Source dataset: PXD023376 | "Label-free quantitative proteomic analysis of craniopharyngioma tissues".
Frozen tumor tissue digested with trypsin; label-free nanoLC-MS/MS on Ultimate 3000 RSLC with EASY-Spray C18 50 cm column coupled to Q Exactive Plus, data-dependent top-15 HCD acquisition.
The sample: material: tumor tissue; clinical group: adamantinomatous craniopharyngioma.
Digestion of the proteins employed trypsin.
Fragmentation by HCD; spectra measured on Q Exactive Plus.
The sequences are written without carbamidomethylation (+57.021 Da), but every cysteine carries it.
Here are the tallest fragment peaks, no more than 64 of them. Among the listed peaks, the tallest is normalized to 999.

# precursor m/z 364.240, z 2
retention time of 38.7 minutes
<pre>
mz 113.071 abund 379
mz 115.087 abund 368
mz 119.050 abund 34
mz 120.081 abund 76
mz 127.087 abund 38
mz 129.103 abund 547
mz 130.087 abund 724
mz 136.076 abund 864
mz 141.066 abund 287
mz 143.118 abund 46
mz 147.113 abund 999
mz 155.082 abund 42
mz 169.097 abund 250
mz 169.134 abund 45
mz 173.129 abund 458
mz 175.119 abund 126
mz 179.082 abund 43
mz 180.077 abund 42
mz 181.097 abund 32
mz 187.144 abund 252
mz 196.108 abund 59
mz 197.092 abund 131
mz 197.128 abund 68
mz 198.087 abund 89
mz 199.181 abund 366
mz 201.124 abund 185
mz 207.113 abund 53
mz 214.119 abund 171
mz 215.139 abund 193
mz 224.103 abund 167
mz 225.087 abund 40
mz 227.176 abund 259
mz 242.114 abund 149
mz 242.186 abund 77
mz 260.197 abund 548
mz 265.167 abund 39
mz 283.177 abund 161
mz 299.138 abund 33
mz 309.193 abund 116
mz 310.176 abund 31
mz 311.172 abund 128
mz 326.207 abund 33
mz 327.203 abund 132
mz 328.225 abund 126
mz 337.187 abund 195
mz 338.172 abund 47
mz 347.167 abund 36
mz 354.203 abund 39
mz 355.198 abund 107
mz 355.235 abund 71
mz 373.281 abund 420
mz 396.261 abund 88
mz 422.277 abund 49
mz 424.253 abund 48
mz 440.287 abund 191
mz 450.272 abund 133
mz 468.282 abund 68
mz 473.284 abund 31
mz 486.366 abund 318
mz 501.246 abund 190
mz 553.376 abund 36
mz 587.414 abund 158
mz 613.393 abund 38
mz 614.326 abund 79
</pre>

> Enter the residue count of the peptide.
The peptide has 7 residues.

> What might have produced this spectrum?
GPSLLLK, 0.99

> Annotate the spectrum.
127.087,a2
129.103,y1-H2O
130.087,y1-NH3
147.113,y1
155.082,b2
214.119,a3
224.103,b3-H2O
242.114,b3
242.186,y2-H2O
260.197,y2
327.203,a4
337.187,b4-H2O
355.198,b4
355.235,parent-H2O++
373.281,y3
440.287,a5
450.272,b5-H2O
468.282,b5
486.366,y4